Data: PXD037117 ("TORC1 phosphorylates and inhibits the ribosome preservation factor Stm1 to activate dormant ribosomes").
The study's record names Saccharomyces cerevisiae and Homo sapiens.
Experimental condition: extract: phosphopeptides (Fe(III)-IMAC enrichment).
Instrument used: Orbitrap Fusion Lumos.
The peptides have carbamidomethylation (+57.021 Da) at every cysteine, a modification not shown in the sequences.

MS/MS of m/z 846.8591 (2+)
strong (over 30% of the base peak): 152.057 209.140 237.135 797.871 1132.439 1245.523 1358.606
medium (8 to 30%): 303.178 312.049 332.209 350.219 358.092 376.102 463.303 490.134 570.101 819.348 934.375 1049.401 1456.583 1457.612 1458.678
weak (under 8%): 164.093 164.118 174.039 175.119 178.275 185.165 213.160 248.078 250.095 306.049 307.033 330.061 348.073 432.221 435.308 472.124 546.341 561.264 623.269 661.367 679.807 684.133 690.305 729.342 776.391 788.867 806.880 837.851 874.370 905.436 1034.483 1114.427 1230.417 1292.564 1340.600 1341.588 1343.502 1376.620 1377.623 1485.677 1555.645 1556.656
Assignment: HVIIT(ph)DDEEEEQR
Chance of being right: 99%
Close rivals: none found
Modified residues: phosphorylation on T5 | Molecular formula: C66H106N19O31P | Monoisotopic mass: 1691.7040 Da | Precursor error: -0.2 ppm | Backbone bonds with an ion: 12 of 12 | Measured neutral mass: 1691.704 Da | Residues the ladder does not order: none
Fragment ions: y11-H3PO4 at 1358.606, b2 at 237.135, precursor-H3PO4^2+ at 797.871, a2 at 209.140, y10-H3PO4 at 1245.523, b3 at 350.219, b3-H2O at 332.209, y11 at 1456.583, y8 at 1049.401, y7 at 934.375, y6 at 819.348, b4 at 463.303, y2 at 303.178, y5 at 690.305, b5-H3PO4 at 546.341, y10 at 1343.502, y4 at 561.264, y9 at 1230.417, y3 at 432.221, y12-H3PO4^2+ at 729.342, y11-H3PO4^2+ at 679.807, b6-H3PO4 at 661.367, y10-H3PO4^2+ at 623.269, b11-H3PO4 at 1292.564, b7-H3PO4 at 776.391, y1 at 175.119, internal VI at 213.160, y12 iso1 at 1556.656, b7 at 874.370, precursor-H2O^2+ at 837.851, y12 at 1555.645, internal VI-CO at 185.165, a4 at 435.308, b9-H3PO4 at 1034.483, b8-H3PO4 at 905.436